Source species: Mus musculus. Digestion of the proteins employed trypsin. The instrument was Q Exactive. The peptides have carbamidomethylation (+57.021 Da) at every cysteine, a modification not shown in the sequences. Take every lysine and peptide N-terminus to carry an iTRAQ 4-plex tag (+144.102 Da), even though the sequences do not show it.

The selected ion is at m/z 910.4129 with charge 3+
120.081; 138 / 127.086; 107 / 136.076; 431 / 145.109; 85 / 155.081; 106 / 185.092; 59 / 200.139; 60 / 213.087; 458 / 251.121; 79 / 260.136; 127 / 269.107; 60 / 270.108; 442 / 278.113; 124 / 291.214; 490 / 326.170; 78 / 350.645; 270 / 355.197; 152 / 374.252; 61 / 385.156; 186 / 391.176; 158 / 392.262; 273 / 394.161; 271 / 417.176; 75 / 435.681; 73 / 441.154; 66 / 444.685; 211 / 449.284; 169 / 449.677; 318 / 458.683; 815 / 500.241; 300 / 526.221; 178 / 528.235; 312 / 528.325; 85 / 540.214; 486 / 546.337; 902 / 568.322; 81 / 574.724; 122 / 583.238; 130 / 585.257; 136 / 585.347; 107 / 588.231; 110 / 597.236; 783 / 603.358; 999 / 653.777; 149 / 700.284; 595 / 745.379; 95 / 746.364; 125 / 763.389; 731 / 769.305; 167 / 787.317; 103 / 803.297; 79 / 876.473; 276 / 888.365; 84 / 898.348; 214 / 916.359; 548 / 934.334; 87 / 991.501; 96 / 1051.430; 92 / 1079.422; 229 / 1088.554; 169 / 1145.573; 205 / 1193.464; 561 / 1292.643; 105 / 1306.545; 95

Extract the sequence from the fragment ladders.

The precursor at m/z 910.4129 with charge 3+ has a neutral mass of 2728.217 Da.

Series: y; read from: C-terminus; start: water plus a proton (19.018):
y1 291.214: +272.196 = K(+144.10)
y2 392.262: +101.048 = T
y3 449.284: +57.022 = G
y4 546.337: +97.053 = P
y5 603.358: +57.021 = G
y6 763.389: +160.031 = C(+57.02)
y7 876.473: +113.084 = L/I
y8 991.501: +115.028 = D
y9 1088.554: +97.053 = P
y10 1145.573: +57.019 = G
y11 1292.643: +147.070 = F
From the end of the y ladder to the whole peptide (MH+): 1436.58 = unidentified residues

b ions: N-terminus first, starting mass one proton (1.007):
b1 260.136: +259.129 = D with the terminal +144.10
b2 391.176: +131.040 = M
b3 528.235: +137.059 = H
b4 585.257: +57.022 = G
b5 700.284: +115.027 = D
b6 787.317: +87.033 = S
b7 916.359: +129.042 = E
b8 1079.422: +163.063 = Y
b9 1193.464: +114.042 = N
b10 1306.545: +113.081 = L/I

Between the cleavages of b 1306.545 and y 1292.643, by the precursor mass: 131.04 = M

We match the spectrum to DMHGDSEYNIMFGPDICGPGTK, calculated mass 2728.217 Da. The ladders do not distinguish L from I.

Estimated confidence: high, 99%
Fragment matches:
  291.214 y1
  392.262 y2
  449.284 y3
  546.337 y4
  603.358 y5
  763.389 y6
  876.473 y7
  991.501 y8
  1088.554 y9
  1145.573 y10
  1292.643 y11
  260.136 b1
  391.176 b2
  528.235 b3
  585.257 b4
  700.284 b5
  350.645 b5(2+)
  787.317 b6
  394.161 b6(2+)
  916.359 b7
  458.683 b7(2+)
  1079.422 b8
  540.214 b8(2+)
  1193.464 b9
  597.236 b9(2+)
  1306.545 b10
  653.777 b10(2+)
  374.252 y2-18
  528.325 y4-18
  585.347 y5-18
  745.379 y6-18
  746.364 y6-17
  769.305 b6-18
  385.156 b6-18(2+)
  898.348 b7-18
  449.677 b7-18(2+)
  588.231 b9-18(2+)
  500.241 a3
  888.365 a7
  1051.430 a8
  127.086 int GP-28
  155.081 int GP
  185.092 int PD-28
  213.087 int PD
  269.107 int MH
  270.108 int GPD
  278.113 int YN
  326.170 int PDI
  417.176 int FGPD
  441.154 int MHGD
  120.081 imm. F
  136.076 imm. Y
  145.109 cleaved tag